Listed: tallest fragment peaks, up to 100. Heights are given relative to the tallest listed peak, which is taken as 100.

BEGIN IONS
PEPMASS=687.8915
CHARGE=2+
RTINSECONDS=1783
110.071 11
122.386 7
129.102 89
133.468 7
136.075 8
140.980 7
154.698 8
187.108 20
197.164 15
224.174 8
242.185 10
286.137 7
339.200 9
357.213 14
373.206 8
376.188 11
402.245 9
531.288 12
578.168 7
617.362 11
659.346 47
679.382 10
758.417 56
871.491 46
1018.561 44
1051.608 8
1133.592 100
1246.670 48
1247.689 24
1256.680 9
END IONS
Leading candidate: KLDFLVQELNR (secure)
Mass error: +1.3 ppm | Backbone bonds with an ion: 8 of 10 | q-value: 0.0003 | Neutral mass: 1373.768 Da | Order taken from the database: L9-R11
Peak assignments: {"402.25": "y(3)", "531.29": "y(4)", "659.35": "y(5)", "758.42": "y(6)", "871.49": "y(7)", "1018.56": "y(8)", "1133.59": "y(9)", "1246.67": "y(10)", "242.19": "b(2)", "357.21": "b(3)", "617.36": "b(5)", "224.17": "b(2)-H2O", "339.20": "b(3)-H2O", "679.38": "precursor-NH3 2+", "376.19": "internal-LDF"}

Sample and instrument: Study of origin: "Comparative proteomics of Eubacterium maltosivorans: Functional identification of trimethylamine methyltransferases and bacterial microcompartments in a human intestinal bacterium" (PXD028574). The sample material stems from Eubacterium maltosivorans. Eubacterium maltosivorans, a human gut bacterium, was grown on different quaternary amines (carnitine, choline, betaine) and a further condition to identify proteins such as trimethylamine methyltransferases and bacterial microcompartment proteins involved in their degradation. Each condition was done in two biological replicates and analysed by shotgun proteomics. Sample details: material: cells; medium: basal medium with 2.5 g/L peptone and 2.5 g/L yeast extract; treatment: carnitine; dose: 20 mM; time: late exponential phase. The digesting enzyme was trypsin. Spectra from Orbitrap Exploris 480, fragmentation method HCD.